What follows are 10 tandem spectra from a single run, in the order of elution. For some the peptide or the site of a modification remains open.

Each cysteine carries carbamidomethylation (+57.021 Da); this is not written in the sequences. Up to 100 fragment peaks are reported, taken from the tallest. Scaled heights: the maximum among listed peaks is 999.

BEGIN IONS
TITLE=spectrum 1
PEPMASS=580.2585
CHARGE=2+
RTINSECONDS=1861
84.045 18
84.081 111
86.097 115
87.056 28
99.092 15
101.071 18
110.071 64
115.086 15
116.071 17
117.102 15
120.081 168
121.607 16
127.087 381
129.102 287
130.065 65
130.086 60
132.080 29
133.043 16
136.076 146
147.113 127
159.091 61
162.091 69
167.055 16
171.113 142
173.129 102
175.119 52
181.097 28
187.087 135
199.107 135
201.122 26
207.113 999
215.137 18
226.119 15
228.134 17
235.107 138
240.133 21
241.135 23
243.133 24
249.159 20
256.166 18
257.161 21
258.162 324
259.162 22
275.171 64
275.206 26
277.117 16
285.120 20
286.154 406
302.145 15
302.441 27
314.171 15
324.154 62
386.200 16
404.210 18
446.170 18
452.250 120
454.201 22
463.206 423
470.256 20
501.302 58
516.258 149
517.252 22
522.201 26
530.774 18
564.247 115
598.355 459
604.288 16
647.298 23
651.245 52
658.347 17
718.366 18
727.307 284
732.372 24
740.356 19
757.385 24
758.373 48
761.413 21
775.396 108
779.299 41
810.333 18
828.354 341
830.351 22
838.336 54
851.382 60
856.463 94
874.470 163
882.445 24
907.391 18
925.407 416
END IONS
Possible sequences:
1. SFPTYCQ(deam)QK (near certain, 99%)
Modified residues: deamidation on Q7; Formula: C51H74N12O17S; Calculated monoisotopic mass: 1158.5016 Da; Intensity explained: 52%; Species: Homo sapiens
Peak annotations:
ion	m/z
a2	207.113
y7 2+	463.206
y7	925.407
y6	828.354
y1-H2O	129.102
y5	727.307
immonium F	120.081
immonium Y	136.076
int PT-CO	171.113
b2	235.107
int PT	199.107
y1	147.113
y4	564.247
immonium K-NH3	84.081
y2	275.171
y1-NH3	130.086
int PTYCQ(deam)	651.245
int PTYCQ(deam)Q	779.299
int PT-H2O	181.097
int PTYC	522.201
y7-H2O 2+	454.201
y2-H2O	257.161
y7-H2O	907.391
immonium Q-NH3	84.045
immonium Q	101.071
y3	404.210
immonium C(cam)	133.043
y3-H2O	386.200

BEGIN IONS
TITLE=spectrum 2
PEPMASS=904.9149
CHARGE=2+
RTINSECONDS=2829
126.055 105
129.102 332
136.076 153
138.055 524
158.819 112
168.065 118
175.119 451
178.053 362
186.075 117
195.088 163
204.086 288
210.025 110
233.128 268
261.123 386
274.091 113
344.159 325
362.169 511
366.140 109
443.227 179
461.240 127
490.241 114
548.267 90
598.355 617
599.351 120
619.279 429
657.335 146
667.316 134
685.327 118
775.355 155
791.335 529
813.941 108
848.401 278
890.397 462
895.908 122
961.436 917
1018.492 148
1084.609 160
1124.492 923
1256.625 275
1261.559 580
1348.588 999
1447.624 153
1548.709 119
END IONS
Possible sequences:
1. PYTVSHYAVGDEWER (near certain, 99%)
Modified residues: none; Formula: C82H113N21O26; Calculated monoisotopic mass: 1807.8166 Da; Intensity explained: 68%; Species: Homo sapiens; Cleavage: one end was not made by the enzyme
Peak annotations:
ion	m/z
y11	1348.588
y9	1124.492
y8	961.436
y10	1261.559
y6	791.335
b3	362.169
y7	890.397
y1	175.119
y4	619.279
b2	261.123
b3-H2O	344.159
b7	848.401
a2	233.128
b4-H2O	443.227
immonium Y	136.076
b9	1018.492
a6	657.335
b6-H2O	667.316
b4	461.240
parent-H2O 2+	895.908
y13	1548.709
b6	685.327
y3	490.241
b5	548.267

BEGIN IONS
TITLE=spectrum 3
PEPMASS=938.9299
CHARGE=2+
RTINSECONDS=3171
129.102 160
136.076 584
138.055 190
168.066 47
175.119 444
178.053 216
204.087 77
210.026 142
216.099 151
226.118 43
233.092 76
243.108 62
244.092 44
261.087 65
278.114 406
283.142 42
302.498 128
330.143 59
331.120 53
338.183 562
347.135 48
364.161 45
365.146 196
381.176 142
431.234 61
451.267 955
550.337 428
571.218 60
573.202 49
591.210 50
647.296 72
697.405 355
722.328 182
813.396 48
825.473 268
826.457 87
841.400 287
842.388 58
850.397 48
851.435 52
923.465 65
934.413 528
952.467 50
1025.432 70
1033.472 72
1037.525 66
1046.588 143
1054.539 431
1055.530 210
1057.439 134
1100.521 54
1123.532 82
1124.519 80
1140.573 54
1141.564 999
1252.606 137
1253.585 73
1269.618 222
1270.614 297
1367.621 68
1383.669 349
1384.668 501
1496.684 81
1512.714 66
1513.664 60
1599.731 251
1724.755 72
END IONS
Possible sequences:
1. YNSQNQ(deam)SNNQ(deam)FVLYR (long shot, 15%)
2. YNSQN(deam)QSNN(deam)QFVLYR (long shot, 15%)
3. YNSQNQ(deam)SNN(deam)QFVLYR (long shot, 15%)
4. YNSQN(deam)QSNNQ(deam)FVLYR (long shot, 15%)
5. something else (toss-up, 40%)
Positional isomers that this scan does not fully resolve.
Peak annotations (top candidate):
ion	m/z
y9	1141.564
y3	451.267
immonium Y	136.076
y2	338.183
y11	1384.668
y1	175.119
y8	1054.539
y4	550.337
b2	278.114
y5	697.405
y10	1270.614
y13	1599.731
b3	365.146
int SQ	216.099
y10-H2O	1252.606
y6	826.457
y10-NH3	1253.585
y11-NH3	1367.621
y12	1512.714
b2-NH3	261.087
y7-NH3	923.465
int QN	243.108
int NSQ	330.143
b3-H2O	347.135
int NQ(deam)	244.092

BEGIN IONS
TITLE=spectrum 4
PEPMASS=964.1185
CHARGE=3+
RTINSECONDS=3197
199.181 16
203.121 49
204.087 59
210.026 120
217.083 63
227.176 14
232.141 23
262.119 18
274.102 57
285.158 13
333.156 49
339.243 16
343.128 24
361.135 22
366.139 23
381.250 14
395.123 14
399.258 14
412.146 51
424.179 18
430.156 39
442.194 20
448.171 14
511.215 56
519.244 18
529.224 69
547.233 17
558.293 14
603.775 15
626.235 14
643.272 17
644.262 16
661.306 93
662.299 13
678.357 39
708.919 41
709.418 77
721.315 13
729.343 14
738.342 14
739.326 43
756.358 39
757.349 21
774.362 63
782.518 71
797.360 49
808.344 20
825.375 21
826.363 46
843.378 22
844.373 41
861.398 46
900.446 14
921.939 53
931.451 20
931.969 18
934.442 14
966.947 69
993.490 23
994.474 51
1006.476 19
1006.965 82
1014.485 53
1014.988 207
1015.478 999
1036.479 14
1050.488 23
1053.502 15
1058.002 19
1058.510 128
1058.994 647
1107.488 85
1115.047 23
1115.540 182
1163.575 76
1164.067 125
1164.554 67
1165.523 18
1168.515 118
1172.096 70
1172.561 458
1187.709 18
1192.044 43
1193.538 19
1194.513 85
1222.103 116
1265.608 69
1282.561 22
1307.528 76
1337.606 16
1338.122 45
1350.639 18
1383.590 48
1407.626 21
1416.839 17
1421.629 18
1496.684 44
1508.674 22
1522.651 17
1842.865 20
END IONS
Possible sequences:
1. SEGSSVNLSPPLEQCVPDRGQ(deam)QYQ(deam)GR (long shot, 35%)
2. SEGSSVNLSPPLEQCVPDRGQQ(deam)YQ(deam)GR (long shot, 30%)
3. SEGSSVNLSPPLEQCVPDRGQ(deam)Q(deam)YQGR (long shot, 25%)
Positional isomers that this scan does not fully resolve.
Species: Homo sapiens
Peak annotations (top candidate):
ion	m/z
y17 2+	1015.478
y18 2+	1058.994
y20 2+	1172.561
y19 2+	1115.540
y21 2+	1222.103
y17-NH3 2+	1006.965
y22 2+	1265.608
y16 2+	966.947
b6-H2O	529.224
b2	217.083
b8	774.362
b3	274.102
y8	994.474
y13 2+	797.360
b9	861.398
b9-NH3	844.373
b5-H2O	430.156
b8-H2O	756.358
b4-H2O	343.128
y18-NH3 2+	1050.488
y2	232.141
b9-H2O	843.378
b4	361.135
b8-NH3	757.349
y17-H2O 2+	1006.476
a6	519.244
b7-H2O	643.272
b6	547.233
y24 2+	1337.606
b7-NH3	644.262
y10 2+	603.775
b5	448.171

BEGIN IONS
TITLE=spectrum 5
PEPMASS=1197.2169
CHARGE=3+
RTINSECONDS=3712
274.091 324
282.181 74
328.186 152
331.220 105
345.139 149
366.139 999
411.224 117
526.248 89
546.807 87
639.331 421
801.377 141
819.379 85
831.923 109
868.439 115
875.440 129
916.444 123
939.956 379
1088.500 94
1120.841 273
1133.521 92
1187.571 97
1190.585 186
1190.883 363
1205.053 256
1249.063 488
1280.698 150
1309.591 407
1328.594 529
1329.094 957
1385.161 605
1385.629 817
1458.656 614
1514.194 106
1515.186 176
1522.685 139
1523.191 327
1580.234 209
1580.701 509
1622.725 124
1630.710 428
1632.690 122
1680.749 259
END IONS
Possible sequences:
1. EVVTDQFLCSGTQEDESPCKGESGGAVFLERR isolated at M+2 (likely, 80%)
2. EVVTDQFLCSGTQ(deam)EDESPCKGESGGAVFLERR isolated at M+1 (long shot, 10%)
A deamidated peptide is hard to tell from a heavier isotope of the unmodified one.
Species: Homo sapiens
Peak annotations (top candidate):
ion	m/z
y24 2+ iso1	1329.094
y26 2+	1458.656
y24 2+	1328.594
y29 2+	1630.710
y12 2+	639.331
y17 2+	939.956
parent-NH3 3+	1190.883
y27 2+ iso1	1523.191
y22 2+	1205.053
y28 2+	1580.234
b3	328.186
int TDQ	345.139
b7-H2O	801.377
y27 2+	1522.685
y16 2+	875.440
b4-H2O	411.224
y15 2+	831.923
y27-NH3 2+	1514.194
y2	331.220
b5-H2O	526.248
b7	819.379

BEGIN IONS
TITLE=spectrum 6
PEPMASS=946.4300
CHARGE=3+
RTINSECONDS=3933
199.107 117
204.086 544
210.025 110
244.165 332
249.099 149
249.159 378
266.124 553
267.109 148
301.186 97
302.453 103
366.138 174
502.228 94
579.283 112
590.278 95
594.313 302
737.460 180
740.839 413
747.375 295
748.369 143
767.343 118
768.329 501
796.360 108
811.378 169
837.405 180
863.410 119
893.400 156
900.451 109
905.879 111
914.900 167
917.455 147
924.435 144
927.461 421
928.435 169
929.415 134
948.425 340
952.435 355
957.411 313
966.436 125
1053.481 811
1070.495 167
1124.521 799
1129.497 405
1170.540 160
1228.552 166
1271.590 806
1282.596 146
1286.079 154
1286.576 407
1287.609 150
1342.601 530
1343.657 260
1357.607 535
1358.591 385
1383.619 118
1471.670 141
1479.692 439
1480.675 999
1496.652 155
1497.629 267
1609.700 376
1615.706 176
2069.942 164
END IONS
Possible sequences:
1. HQPQ(deam)EFPTYVEPTN(deam)DEICEAFRK (likely, 65%)
2. HQPQ(deam)EFPTYVEPTNDEICEAFR(cit)K (long shot, 15%)
3. something else (long shot, 20%)
Positional isomers that this scan does not fully resolve.
Peak annotations (top candidate):
ion	m/z
y12	1480.675
b2	266.124
b11	1357.607
b6	768.329
y12 2+	740.839
y21 2+	1286.576
b9	1129.497
y13	1609.700
b8-H2O	948.425
b10	1228.552
y17	2069.942
b2-NH3	249.099
b8	966.436
y11	1383.619
y13-H2O 2+	796.360
int PTYVE	590.278

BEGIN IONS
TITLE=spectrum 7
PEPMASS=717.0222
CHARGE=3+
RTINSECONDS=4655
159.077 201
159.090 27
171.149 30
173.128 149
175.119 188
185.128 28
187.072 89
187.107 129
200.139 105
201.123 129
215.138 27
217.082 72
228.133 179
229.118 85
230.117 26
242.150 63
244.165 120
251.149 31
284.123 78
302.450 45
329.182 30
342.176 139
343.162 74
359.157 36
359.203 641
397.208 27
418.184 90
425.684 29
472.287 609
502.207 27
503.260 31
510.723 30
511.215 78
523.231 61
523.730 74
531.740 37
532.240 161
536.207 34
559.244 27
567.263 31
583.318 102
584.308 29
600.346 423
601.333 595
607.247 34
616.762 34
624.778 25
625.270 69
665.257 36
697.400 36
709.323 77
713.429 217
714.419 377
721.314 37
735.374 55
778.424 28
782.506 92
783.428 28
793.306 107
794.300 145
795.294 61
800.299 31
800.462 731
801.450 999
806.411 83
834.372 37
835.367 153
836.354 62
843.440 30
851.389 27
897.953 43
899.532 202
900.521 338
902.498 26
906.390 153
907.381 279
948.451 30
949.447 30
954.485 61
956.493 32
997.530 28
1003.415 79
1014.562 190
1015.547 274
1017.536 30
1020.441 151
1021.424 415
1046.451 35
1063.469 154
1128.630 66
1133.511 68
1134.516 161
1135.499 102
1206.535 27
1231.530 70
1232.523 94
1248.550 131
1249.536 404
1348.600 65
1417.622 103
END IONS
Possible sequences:
1. DAPDHQ(deam)ELNLDVSLQ(deam)LPSR (likely, 70%)
2. DAPDHQ(deam)ELNLDVSLQLPSR isolated at M+1 (long shot, 25%)
A deamidated peptide is hard to tell from a heavier isotope of the unmodified one.
Species: Homo sapiens
Peak annotations (top candidate):
ion	m/z
y7	801.450
y3	359.203
y4	472.287
y5	601.333
b9	1021.424
b11	1249.536
y6	714.419
y8	900.521
b8	907.381
y9	1015.547
a2	159.077
y1	175.119
y4-NH3 2+	228.133
b10	1134.516
int SL-CO	173.128
b7	794.300
y3-NH3	342.176
int VS	187.107
int SL	201.123
b13-H2O	1417.622
y5-H2O	583.318
b11-NH3	1232.523
b2	187.072
int LD	229.118
b9-H2O	1003.415
b9 2+	511.215
b3	284.123
b13-H2O 2+	709.323
int NLD	343.162
b11-H2O	1231.530
b11 2+	625.270
y10	1128.630
b12	1348.600
int PDHQ(deam)EL	721.314
y6-NH3	697.400
b6	665.257
b11-NH3 2+	616.762
b5	536.207
y5-NH3	584.308
y7-H2O	783.428
y9-H2O	997.530
b9-H2O 2+	502.207
b10-NH3 2+	559.244

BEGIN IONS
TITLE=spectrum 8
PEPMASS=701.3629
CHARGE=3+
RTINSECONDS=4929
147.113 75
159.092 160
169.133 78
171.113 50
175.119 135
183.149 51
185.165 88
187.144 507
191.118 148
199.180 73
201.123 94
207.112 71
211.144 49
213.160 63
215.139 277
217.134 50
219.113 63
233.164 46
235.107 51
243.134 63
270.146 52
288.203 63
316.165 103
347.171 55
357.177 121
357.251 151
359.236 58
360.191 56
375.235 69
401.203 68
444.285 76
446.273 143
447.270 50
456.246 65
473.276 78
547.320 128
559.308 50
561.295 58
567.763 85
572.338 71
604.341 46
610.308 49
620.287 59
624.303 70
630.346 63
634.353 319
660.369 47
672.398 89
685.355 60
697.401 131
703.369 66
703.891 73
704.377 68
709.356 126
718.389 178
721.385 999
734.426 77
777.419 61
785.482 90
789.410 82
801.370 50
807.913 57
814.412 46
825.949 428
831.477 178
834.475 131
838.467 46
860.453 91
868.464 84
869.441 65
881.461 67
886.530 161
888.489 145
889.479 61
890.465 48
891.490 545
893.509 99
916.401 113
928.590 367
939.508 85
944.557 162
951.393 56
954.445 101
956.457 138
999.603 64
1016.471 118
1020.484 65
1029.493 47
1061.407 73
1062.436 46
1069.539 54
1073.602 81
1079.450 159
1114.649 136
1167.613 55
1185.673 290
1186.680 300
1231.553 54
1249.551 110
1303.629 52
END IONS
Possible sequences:
1. VLSNNSDAN(deam)LELINTWVAK (toss-up, 55%)
2. VLSNN(deam)SDANLELINTWVAK (long shot, 15%)
3. VLSN(deam)NSDANLELINTWVAK (long shot, 15%)
Positional isomers that this scan does not fully resolve.
Species: Homo sapiens
Peak annotations (top candidate):
ion	m/z
y10	1186.680
y6	718.389
y7	831.477
y8	944.557
immonium W	159.092
b9	916.401
y2-NH3	201.123
a2	185.165
y9	1073.602
y1	147.113
b2	213.160
b8	801.370
b10	1029.493
y5	604.341

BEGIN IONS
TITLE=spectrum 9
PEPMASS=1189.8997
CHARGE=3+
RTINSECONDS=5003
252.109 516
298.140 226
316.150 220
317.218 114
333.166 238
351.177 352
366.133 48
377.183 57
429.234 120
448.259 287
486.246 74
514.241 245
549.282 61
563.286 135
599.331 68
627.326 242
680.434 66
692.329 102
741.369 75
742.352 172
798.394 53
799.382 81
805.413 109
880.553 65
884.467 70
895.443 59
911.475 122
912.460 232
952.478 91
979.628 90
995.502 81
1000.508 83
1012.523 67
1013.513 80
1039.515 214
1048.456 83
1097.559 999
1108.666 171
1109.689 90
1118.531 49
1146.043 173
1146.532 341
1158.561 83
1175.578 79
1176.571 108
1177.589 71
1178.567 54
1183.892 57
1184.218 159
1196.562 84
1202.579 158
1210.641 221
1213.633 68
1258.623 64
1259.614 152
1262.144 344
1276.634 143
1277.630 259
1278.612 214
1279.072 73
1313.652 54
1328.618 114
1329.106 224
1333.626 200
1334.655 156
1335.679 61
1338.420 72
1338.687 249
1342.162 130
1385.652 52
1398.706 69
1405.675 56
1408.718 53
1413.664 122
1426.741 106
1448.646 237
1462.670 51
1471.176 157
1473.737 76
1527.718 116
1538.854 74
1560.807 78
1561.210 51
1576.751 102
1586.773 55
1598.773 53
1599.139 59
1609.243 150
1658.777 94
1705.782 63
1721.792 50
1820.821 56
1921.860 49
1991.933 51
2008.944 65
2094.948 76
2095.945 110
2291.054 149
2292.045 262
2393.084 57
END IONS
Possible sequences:
1. HNVYIN(deam)GITYTPVSSTNEKDMYSFLEDMGLK (very likely, 90%)
2. HNVYINGITYTPVSSTN(deam)EKDMYSFLEDMGLK (long shot, 5%)
Positional isomers that this scan does not fully resolve.
Modified residues: deamidation on N6; Formula: C158H239N37O53S2; Calculated monoisotopic mass: 3566.6585 Da; Intensity explained: 53%; Species: Homo sapiens
Peak annotations (top candidate):
ion	m/z
b2	252.109
b3	351.177
y4	448.259
y20 iso1	2292.045
b11	1277.630
b4	514.241
b5	627.326
b3-H2O	333.166
y12	1448.646
b8	912.460
y9	1039.515
y11	1333.626
y20 2+	1146.043
b6	742.352
parent-NH3 3+	1184.218
y10	1202.579
y26 2+	1471.176
b11-H2O	1259.614
y28 2+	1609.243
y20	2291.054
y5	563.286
y25 2+	1413.664
y27 2+	1527.718
y3	317.218
y23 2+	1328.618
y18 iso1	2095.945
y7	805.413
b10	1176.571
y6	692.329
y13	1576.751
y29 2+	1658.777
y8	952.478
y21 2+	1196.562
b10-H2O	1158.561
b7	799.382
b9-H2O	995.502
b9	1013.513
b13	1473.737
y18	2094.948
a4	486.246
a8	884.467
a5	599.331
y14	1705.782
b8-NH3	895.443
parent-H2O 3+	1183.892
int NVY	377.183
b18	1991.933
y26-NH3 2+	1462.670

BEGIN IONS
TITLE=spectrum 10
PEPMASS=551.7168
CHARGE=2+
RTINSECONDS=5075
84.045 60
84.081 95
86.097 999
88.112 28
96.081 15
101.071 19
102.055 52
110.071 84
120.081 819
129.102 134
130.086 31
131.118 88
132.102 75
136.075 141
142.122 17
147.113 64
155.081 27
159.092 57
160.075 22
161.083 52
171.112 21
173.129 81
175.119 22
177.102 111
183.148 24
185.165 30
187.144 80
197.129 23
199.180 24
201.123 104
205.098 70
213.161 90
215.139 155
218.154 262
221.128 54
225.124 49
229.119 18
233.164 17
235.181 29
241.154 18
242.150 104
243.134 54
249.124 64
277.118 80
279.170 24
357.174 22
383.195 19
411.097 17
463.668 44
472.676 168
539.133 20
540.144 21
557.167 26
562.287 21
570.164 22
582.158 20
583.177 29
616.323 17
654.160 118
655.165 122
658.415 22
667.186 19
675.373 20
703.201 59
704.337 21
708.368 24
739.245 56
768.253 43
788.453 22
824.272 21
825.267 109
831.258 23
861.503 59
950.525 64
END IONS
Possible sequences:
1. LQDEDLGFL and an iron(III) ion in place of three protons (+52.911 Da), position not fixed by the fragments (likely, 65%)
2. something else (long shot, 35%)
Peak annotations:
ion	m/z
immonium L/I	86.097
immonium F	120.081
b5	654.160
b2	242.150
y1	132.102
immonium Q-NH3	84.045
b2-NH3	225.124
y2	279.170
b3	357.174
b7	824.272
b4	539.133
immonium Q	101.071

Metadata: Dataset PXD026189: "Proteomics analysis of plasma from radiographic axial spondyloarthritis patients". organism=Homo sapiens. Plasma proteomics of biologic-naive axial spondyloarthritis patients before and during treatment with the TNF inhibitor adalimumab, sampled at baseline, day 3-5, week 2 and week 14. Patients were classified as responders or non-responders by ASAS20 at week 14 to find markers of treatment effect and response. Cleavage enzyme: trypsin. Acquired on Q Exactive HF.